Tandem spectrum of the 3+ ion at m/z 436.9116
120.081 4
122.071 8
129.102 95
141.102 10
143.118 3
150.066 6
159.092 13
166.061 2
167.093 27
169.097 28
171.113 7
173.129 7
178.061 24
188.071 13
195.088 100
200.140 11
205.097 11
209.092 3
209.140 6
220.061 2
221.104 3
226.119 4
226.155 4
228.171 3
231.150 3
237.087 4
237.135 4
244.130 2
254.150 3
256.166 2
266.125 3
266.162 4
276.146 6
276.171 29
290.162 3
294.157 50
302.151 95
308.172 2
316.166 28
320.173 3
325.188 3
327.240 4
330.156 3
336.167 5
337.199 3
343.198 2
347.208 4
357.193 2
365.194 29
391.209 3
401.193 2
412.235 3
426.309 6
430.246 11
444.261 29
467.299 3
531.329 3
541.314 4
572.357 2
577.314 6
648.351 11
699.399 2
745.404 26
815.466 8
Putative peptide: GHVAAKPAFKPW
Est. probability: 0.99
Mods: none | Calculated monoisotopic mass: 1307.7139 Da | Precursor error: -0.7 ppm | Matched intensity: 70% | Backbone bonds with an ion: 9 of 11 | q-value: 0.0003 | Organism: Caenorhabditis elegans | Measured neutral mass: 1307.713 Da | Stretches of unproven order: G1-H2, A5-K6
Fragment ions:
195.088,b2
302.151,y2
294.157,b3
444.261,internal KPAF
276.171,internal FK
365.194,b4
316.166,y5-NH3++
169.097,internal PA
167.093,a2
745.404,y6
159.092,imm. W
200.140,internal AK
648.351,y5
430.246,y3
205.097,y1
141.102,internal PA-CO
171.113,internal VA
276.146,b3-H2O
577.314,y4
209.140,internal HV-CO
541.314,internal PAFKP
266.162,a3
237.135,internal HV
347.208,internal AFK
120.081,imm. F
226.155,internal KP
412.235,y3-H2O
337.199,a4
143.118,internal VA-CO
308.172,internal HVA

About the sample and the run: Species sampled: Caenorhabditis elegans. The study asks whether the disordered C-terminal domain of the synaptonemal complex protein SYP-4 carries phosphorylation sites that regulate meiotic crossovers in C. elegans. HA-tagged SYP-4 was immunoprecipitated from meiotic nuclei of synchronised young adults (three biological replicates; two trypsin-digested, one chymotrypsin-digested) and analysed for phosphosites. There are no treatment or genotype comparisons. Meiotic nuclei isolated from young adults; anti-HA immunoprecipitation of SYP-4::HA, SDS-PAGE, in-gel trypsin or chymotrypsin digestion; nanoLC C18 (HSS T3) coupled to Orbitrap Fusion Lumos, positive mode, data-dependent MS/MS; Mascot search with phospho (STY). Conditions of this sample: strain: syp-4::ha(ie29); gfp::cosa-1(meIs8); genotype: HA-tagged SYP-4, GFP-tagged COSA-1; material: meiotic nuclei from germline; time: young adult (48 hours after L1); medium: peptone-enriched nematode growth medium with E. coli OP50; treatment: bait: anti-HA antibody (SYP-4::HA); extract: anti-HA immunoprecipitation, in-gel digestion. Protease used: chymotrypsin.